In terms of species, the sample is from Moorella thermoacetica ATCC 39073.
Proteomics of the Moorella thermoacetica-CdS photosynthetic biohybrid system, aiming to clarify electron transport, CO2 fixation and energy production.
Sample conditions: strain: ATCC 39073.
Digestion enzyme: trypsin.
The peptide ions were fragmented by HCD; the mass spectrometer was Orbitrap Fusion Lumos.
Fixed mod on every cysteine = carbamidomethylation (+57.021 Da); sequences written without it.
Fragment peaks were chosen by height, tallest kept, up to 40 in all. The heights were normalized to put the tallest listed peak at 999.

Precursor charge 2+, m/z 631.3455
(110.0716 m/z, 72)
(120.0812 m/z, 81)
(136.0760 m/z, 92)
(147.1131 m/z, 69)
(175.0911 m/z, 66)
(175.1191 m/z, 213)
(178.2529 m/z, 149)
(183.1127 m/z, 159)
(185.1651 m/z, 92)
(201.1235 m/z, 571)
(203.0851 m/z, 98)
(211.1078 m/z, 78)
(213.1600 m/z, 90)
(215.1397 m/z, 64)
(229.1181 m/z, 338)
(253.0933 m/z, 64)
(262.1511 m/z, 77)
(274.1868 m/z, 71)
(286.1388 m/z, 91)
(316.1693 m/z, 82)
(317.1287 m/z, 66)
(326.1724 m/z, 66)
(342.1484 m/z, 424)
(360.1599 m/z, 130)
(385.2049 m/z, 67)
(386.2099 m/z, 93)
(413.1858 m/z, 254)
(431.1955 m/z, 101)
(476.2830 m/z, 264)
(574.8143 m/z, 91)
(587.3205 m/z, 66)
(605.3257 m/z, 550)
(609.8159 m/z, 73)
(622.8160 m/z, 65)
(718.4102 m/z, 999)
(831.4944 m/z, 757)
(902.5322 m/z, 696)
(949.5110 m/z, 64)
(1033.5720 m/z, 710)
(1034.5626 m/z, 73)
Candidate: EVMALLETISR (0.99)
Mods: none
Theoretical neutral mass: 1260.6748 Da
Error: +1.3 ppm
Matched intensity: 79%
Backbone bonds with an ion: 8 of 10
Peak labels: 175.0911 MA-28 internal; 175.1191 y1; 201.1235 a2; 203.0851 MA internal; 211.1078 b2-18; 215.1397 TI internal; 229.1181 b2; 262.1511 y2; 316.1693 MAL internal; 342.1484 b3-18; 360.1599 b3; 413.1858 b4-18; 431.1955 b4; 476.2830 y4; 587.3205 y5-18; 605.3257 y5; 718.4102 y6; 831.4944 y7; 902.5322 y8; 1033.5720 y9